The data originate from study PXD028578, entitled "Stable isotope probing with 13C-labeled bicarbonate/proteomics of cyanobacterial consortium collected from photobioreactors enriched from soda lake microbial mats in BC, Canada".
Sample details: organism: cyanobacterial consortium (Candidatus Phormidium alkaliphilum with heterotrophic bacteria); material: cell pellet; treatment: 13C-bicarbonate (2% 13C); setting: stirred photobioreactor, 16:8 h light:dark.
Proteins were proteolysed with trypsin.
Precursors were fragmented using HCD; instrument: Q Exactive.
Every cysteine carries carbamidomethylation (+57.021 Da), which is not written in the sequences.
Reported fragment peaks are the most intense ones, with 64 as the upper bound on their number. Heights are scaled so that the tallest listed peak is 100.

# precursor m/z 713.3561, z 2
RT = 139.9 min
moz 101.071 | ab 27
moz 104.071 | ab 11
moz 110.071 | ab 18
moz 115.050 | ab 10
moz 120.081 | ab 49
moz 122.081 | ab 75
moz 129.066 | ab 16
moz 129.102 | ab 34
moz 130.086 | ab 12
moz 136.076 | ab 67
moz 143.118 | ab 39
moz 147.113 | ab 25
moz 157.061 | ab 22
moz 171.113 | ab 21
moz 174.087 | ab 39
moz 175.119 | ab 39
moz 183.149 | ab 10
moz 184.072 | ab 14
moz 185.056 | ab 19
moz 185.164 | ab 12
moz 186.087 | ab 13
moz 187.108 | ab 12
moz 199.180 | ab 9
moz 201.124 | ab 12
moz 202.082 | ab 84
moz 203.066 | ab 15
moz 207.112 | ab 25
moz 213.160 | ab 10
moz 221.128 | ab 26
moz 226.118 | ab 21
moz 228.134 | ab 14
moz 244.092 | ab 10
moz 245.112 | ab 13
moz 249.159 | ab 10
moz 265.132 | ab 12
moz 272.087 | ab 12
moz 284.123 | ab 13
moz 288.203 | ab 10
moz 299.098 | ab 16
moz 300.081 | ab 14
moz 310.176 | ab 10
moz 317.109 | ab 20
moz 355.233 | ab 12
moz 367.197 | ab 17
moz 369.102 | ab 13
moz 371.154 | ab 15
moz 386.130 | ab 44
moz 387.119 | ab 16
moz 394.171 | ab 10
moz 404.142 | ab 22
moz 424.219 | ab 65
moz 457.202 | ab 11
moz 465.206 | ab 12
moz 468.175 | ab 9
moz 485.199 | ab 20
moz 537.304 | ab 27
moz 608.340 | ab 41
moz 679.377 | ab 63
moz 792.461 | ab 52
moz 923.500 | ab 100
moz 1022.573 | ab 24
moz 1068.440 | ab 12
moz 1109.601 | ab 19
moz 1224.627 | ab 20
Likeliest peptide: NSDSVMLAAIGGYK
Confidence: 99%
Not ruled out: none in contention
Mods: none
Theoretical neutral mass: 1424.6970 Da
Precursor error: +0.5 ppm
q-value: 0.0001
Observed mass: 1424.698 Da
Fragment ions: 115.050 int GG; 129.102 y1-H2O; 130.086 y1-NH3; 136.076 imm Y; 143.118 int IG-CO; 147.113 y1; 171.113 int IG; 174.087 a2; 184.072 b2-H2O; 185.056 b2-NH3; 187.108 int SV; 202.082 b2; 203.066 int SD; 228.134 int IGG; 299.098 b3-H2O; 300.081 b3-NH3; 310.176 y2; 317.109 b3; 367.197 y3; 386.130 b4-H2O; 404.142 b4; 424.219 y4; 485.199 b5-H2O; 537.304 y5; 608.340 y6; 679.377 y7; 792.461 y8; 923.500 y9; 1022.573 y10; 1109.601 y11; 1224.627 y12